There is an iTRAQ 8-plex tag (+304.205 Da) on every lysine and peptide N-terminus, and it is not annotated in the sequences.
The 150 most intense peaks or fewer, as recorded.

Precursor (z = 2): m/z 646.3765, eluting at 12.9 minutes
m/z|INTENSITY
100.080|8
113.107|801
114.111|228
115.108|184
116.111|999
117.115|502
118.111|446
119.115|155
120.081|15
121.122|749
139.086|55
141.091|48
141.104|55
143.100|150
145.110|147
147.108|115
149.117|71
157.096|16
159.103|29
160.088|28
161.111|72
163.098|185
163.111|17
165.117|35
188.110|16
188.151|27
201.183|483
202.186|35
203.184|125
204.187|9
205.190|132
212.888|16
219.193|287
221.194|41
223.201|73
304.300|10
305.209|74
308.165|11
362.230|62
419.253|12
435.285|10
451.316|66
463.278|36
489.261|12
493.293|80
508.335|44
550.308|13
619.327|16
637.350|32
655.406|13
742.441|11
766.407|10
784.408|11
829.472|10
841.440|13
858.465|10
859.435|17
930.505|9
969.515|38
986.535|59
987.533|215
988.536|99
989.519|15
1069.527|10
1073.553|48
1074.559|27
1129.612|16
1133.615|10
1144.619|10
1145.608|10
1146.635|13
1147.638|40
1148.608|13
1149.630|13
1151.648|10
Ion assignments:
y1: 451.316
y2: 508.335
y3: 655.406
y4: 742.441
y5: 829.472
y6: 930.505
b1: 362.230
b2: 463.278
b3: 550.308
b4: 637.350
b5: 784.408
b6: 841.440
b4-H2O: 619.327
b5-H2O: 766.407
a2: 435.285
intact tag: 305.209
tag reporter: 113.107
tag reporter: 114.111
tag reporter: 115.108
tag reporter: 116.111
tag reporter: 117.115
tag reporter: 118.111
tag reporter: 119.115
tag reporter: 121.122
Putative IDs:
- GTSSFGK (good, 90%)
Molecular formula: C43[13C]14H94N14[15N]2O17
Calculated monoisotopic mass: 1290.7393 Da
Explained intensity: 59%
Cleavages seen: 6 of 6
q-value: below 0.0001
Order taken from the database: none

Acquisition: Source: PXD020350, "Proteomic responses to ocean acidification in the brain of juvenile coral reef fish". The sample was prepared from Acanthochromis polyacanthus. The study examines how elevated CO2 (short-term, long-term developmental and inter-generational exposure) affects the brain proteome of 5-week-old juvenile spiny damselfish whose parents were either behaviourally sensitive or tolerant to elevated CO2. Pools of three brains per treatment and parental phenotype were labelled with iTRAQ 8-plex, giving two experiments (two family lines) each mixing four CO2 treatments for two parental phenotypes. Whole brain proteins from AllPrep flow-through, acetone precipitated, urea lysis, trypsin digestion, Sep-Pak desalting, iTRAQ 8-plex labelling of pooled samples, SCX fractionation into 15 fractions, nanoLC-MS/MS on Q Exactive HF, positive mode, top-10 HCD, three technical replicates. Recorded for this sample: material: whole brain; time: juvenile, 5 weeks old; extract: protein, tryptic peptides, SCX fractionated; mixed channels: control and elevated CO2 (short-term, long-term, inter-generational) for sensitive and tolerant parental phenotypes. The proteins underwent trypsin digestion. The instrument in this experiment was Q Exactive HF.